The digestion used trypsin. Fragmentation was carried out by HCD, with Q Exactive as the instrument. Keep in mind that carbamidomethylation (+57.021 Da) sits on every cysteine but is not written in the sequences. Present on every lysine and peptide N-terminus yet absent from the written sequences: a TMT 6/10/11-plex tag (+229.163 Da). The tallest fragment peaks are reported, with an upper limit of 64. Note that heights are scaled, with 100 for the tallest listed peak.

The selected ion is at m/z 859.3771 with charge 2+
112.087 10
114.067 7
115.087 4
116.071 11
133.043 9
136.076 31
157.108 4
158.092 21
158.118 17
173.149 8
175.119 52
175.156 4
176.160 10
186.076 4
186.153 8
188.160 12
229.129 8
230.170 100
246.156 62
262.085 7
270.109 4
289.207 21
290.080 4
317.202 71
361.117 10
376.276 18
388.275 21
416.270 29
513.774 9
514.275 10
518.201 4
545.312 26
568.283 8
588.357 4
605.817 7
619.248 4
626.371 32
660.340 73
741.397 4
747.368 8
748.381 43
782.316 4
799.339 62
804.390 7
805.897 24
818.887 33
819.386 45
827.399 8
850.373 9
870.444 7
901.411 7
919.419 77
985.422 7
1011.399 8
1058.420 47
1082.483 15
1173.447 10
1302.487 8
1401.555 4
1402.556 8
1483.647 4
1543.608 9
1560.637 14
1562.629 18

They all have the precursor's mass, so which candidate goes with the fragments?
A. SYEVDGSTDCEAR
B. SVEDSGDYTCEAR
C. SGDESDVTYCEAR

SVEDSGDYTCEAR, option B.

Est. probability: 99%
Matched peaks: 112.087 (Imm-R-NH3) | 133.043 (Imm-C(cam)) | 136.076 (Imm-Y) | 157.108 (y1-H2O) | 158.092 (y1-NH3) | 175.119 (y1) | 229.129 (y2-NH3) | 230.170 (intact tag) | 246.156 (y2) | 262.085 (int TC) | 289.207 (a1) | 290.080 (int CE) | 317.202 (b1) | 361.117 (int CEA) | 388.275 (a2) | 416.270 (b2) | 518.201 (y4-NH3) | 545.312 (b3) | 619.248 (y5-NH3) | 660.340 (b4) | 747.368 (b5) | 782.316 (y6-NH3) | 799.339 (y6) | 804.390 (b6) | 850.373 (p-H2O^2+) | 901.411 (b7-H2O) | 919.419 (b7) | 1058.420 (y9) | 1082.483 (b8) | 1173.447 (y10) | 1302.487 (y11) | 1401.555 (y12)